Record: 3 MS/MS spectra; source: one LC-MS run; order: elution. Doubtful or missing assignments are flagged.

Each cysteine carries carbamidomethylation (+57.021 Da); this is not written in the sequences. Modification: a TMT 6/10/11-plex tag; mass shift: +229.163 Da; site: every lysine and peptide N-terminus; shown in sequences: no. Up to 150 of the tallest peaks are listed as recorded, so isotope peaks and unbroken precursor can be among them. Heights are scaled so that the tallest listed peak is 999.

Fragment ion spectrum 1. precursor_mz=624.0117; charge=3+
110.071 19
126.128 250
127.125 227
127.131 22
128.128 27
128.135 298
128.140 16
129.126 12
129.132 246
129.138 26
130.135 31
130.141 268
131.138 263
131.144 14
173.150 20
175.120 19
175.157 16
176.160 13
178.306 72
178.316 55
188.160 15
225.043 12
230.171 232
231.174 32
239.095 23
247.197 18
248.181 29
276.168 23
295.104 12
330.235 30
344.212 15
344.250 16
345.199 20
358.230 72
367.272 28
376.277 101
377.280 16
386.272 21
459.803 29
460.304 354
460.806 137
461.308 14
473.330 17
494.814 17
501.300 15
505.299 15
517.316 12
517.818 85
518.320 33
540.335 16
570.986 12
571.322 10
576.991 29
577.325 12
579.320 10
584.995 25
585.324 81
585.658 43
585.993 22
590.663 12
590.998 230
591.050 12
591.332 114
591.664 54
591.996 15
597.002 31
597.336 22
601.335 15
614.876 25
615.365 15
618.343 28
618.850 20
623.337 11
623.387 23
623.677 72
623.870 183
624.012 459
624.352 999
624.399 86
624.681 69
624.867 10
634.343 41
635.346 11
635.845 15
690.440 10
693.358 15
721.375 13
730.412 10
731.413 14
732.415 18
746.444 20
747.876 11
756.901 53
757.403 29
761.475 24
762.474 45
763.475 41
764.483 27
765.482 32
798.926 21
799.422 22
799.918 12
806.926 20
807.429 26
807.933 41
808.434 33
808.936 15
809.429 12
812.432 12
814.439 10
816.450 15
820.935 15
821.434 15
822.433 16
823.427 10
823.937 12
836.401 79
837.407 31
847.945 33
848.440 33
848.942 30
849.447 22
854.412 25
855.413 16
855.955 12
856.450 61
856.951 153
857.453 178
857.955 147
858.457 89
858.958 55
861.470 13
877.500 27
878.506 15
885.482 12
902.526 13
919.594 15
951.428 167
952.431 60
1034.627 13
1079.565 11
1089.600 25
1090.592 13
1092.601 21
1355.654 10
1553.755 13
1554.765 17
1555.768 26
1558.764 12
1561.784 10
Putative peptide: unidentified

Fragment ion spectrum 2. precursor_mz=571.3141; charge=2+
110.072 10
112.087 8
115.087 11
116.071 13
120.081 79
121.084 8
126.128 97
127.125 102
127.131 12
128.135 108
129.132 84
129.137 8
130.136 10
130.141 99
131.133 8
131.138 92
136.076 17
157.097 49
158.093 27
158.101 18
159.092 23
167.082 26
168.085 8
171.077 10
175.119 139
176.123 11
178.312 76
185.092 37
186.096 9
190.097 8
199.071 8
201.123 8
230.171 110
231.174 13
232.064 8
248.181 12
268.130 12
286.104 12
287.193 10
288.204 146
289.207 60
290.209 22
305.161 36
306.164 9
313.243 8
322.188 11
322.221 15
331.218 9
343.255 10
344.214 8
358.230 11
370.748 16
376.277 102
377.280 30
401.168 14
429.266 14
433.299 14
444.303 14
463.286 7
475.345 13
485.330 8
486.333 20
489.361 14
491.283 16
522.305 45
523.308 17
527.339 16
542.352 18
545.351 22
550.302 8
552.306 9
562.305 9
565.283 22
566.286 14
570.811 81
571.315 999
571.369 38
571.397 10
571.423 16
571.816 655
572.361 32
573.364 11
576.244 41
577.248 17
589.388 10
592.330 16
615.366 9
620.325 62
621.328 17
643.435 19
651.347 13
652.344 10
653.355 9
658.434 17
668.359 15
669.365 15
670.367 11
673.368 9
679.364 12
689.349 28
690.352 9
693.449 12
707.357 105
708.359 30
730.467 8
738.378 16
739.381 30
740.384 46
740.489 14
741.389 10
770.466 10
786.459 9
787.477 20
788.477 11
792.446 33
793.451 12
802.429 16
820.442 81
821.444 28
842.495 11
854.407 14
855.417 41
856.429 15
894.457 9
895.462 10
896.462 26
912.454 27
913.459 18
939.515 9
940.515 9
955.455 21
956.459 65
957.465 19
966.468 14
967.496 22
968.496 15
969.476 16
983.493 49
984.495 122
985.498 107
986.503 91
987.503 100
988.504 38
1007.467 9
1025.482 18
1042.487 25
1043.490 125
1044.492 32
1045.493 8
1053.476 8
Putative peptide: GGFESLFR 70%; alternatively NFESLFR 20%
The fragments do not clearly separate these candidates.
Peak identities (top candidate): 112.087 imm R-NH3, 120.081 imm F, 121.084 imm F M+1, 126.128 reporter, 127.125 reporter, 127.131 reporter, 128.135 reporter, 129.132 reporter, 129.137 reporter, 130.136 reporter, 130.141 reporter, 131.133 reporter, 131.138 reporter, 158.093 y(1)-NH3, 175.119 y(1), 176.123 y(1) M+1, 230.171 tag ion, 231.174 tag ion M+1, 287.193 b(1), 305.161 y(2)-NH3, 306.164 y(2)-NH3 M+1, 322.188 y(2), 344.214 b(2), 463.286 a(3), 491.283 b(3), 522.305 y(4), 523.308 y(4) M+1, 562.305 precursor-H2O++, 571.315 precursor++, 592.330 a(4), 620.325 b(4), 621.328 b(4) M+1, 651.347 y(5), 679.364 a(5), 689.349 b(5)-H2O, 690.352 b(5)-H2O M+1, 707.357 b(5), 708.359 b(5) M+1, 792.446 a(6), 793.451 a(6) M+1, 802.429 b(6)-H2O, 820.442 b(6), 821.444 b(6) M+1

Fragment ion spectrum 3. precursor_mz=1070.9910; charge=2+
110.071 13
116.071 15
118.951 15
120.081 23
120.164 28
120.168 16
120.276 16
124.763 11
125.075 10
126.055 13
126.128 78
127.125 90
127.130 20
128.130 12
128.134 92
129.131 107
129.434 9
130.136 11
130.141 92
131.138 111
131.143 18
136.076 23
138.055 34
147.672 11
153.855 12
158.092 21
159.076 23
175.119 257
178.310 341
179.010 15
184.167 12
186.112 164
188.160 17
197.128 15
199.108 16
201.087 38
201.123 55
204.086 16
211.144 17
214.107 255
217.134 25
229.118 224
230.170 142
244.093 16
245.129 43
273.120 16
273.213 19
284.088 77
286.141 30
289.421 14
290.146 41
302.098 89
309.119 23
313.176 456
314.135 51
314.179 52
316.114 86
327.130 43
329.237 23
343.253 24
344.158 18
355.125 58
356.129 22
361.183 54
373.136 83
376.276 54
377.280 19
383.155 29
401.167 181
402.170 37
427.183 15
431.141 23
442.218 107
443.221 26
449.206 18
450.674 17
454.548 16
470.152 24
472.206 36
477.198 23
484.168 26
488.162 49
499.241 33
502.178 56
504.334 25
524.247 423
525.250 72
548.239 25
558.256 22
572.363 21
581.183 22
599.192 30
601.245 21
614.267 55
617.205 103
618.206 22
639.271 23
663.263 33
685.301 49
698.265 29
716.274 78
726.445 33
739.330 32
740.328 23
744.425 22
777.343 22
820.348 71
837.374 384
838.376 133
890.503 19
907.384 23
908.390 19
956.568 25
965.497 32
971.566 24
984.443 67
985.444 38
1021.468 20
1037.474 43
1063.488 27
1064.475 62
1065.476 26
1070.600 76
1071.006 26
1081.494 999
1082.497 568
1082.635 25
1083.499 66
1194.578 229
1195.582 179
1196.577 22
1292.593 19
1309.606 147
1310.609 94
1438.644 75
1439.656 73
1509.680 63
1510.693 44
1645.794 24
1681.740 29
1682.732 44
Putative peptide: no reliable match

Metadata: Sample species: Arabidopsis thaliana. Recorded for this sample: strain: Col-4; material: seedlings; genotype: wild type; medium: half-strength Murashige and Skoog, 1% sucrose, agar; fraction: 5. Enzyme: trypsin. MS2 spectra: HCD, acquired on Orbitrap Fusion Lumos.